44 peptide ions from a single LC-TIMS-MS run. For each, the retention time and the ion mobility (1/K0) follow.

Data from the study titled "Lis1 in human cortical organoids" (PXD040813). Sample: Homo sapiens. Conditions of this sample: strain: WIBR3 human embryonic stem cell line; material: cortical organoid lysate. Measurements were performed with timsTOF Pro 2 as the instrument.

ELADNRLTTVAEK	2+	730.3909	26.2	1.015
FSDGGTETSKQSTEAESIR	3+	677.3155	18.9	0.860
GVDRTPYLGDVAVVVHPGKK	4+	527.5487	44.6	0.838
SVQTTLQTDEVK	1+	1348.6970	26.1	1.542
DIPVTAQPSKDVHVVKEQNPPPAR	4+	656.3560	30.3	0.925
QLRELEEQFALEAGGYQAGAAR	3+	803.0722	60.8	0.995
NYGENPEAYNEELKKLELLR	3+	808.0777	58.9	0.910
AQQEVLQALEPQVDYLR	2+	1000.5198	66.5	1.122
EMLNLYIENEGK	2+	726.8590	52.9	0.970
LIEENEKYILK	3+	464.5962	34.8	0.719
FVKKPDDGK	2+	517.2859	1.8	0.810
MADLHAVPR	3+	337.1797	18.7	0.701
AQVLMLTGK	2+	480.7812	34.7	0.792
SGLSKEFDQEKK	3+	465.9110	9.6	0.724
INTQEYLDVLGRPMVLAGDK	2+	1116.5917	69.4	1.202
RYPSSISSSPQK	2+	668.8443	9.8	0.923
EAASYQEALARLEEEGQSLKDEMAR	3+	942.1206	73.0	1.064
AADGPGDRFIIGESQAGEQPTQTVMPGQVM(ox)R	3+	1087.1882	53.2	1.024
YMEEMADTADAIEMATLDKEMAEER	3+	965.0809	72.6	1.000
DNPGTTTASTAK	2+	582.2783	4.4	0.869
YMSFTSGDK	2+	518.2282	22.5	0.815
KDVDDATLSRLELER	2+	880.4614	39.3	1.064
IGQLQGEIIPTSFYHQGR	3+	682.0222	56.4	0.928
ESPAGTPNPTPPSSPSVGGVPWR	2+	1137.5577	52.4	1.160
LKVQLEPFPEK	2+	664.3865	44.5	0.942
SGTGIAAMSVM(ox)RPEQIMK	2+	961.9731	43.7	1.191
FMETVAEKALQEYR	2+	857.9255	53.6	1.109
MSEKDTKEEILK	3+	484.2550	14.0	0.780
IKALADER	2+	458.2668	8.1	0.803
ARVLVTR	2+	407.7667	8.3	0.743
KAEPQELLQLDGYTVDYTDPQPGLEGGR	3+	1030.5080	66.4	1.012
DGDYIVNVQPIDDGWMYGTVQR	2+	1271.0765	78.2	1.236
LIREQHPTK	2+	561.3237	3.7	0.856
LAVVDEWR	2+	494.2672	44.2	0.808
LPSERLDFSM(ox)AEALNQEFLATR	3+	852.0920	68.2	0.921
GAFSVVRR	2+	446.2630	13.3	0.778
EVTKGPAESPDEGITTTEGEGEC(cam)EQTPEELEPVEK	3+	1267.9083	47.1	1.050
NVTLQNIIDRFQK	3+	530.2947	61.3	0.768
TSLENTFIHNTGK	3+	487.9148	30.5	0.751
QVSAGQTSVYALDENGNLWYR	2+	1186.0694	61.4	1.195
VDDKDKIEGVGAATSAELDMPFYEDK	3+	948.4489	60.2	0.979
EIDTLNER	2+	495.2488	16.7	0.803
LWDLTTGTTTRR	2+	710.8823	36.1	0.999
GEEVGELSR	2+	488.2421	15.0	0.804